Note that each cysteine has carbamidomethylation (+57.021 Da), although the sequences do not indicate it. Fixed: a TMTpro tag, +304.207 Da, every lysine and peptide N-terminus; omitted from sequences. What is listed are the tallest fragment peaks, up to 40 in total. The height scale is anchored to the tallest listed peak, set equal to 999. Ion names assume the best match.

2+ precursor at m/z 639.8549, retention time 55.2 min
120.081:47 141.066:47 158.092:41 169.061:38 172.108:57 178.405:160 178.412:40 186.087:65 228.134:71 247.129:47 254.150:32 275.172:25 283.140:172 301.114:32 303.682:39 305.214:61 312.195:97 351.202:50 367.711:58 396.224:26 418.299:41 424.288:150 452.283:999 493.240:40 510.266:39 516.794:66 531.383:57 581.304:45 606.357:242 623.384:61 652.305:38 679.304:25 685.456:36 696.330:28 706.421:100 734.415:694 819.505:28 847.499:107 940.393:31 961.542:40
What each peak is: y2+ +DL 247.129, b1+ +F 452.283, b3+ +PG 606.357, b4+ +Q 734.415, b5+ +L 847.499, b6+ +N 961.542, a1+ 424.288, a4+ 706.421, a5+ 819.505, internal GQ-CO 158.092, internal GQ 186.087, internal LN 228.134, internal PGQ 283.140, internal NAD 301.114, internal PGQL 396.224, internal PGQLN 510.266, internal PGQLNA 581.304, immonium F 120.081, cleaved tag 305.214
Putative peptide: FPGQLNADL (99%)
Theoretical neutral mass: 1277.6940 Da
Error: +0.9 ppm
Bond coverage: 6 of 8
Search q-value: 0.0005
Measured neutral mass: 1277.695 Da
Peptide ends: one end was not made by the enzyme

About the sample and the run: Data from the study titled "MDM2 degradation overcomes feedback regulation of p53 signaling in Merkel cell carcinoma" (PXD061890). Organism: Homo sapiens. Digest: trypsin. The fragmentation method was HCD, and the measurements were made on Orbitrap Fusion Lumos.